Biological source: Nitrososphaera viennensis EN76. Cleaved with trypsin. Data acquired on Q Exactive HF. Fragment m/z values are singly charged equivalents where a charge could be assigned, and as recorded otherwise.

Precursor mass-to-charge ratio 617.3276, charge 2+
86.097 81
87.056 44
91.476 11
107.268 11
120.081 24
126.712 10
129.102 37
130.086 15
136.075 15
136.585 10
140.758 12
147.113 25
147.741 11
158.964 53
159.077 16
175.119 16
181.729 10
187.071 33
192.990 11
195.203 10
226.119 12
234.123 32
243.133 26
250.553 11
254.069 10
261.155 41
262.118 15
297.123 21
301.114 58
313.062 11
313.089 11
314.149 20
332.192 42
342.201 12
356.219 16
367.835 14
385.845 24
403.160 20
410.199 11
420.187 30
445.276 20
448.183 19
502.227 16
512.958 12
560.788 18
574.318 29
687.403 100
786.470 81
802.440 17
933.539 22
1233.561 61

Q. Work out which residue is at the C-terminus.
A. Lysine [K].

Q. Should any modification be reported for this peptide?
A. The answer is no.

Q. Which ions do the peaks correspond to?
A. {"86.097": "Imm-L/I", "87.056": "Imm-N", "120.081": "Imm-F", "129.102": "y1-H2O+", "130.086": "y1-NH3+", "147.113": "y1+", "159.077": "a2+", "187.071": "b2+", "234.123": "internal NF-CO", "243.133": "internal LE", "261.155": "y2+", "262.118": "internal NF", "301.114": "b3+", "332.192": "y3+", "342.201": "internal VLE", "356.219": "internal LEI", "420.187": "a4+", "445.276": "y4+", "448.183": "b4+", "574.318": "y5+", "687.403": "y6+", "786.470": "y7+", "933.539": "y8+"}

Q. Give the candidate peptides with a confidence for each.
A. ADNFVLEIANK (confidence 0.99)

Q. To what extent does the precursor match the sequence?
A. A theoretical m/z of 617.3273 puts the error at +0.4 ppm.

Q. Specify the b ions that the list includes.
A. b2, b3 and b4.

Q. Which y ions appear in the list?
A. y1, y2, y3, y4, y5, y6, y7 and y8.

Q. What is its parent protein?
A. Uncharacterized protein (NVIE_027040, A0A060HVB6), residues 346 to 356.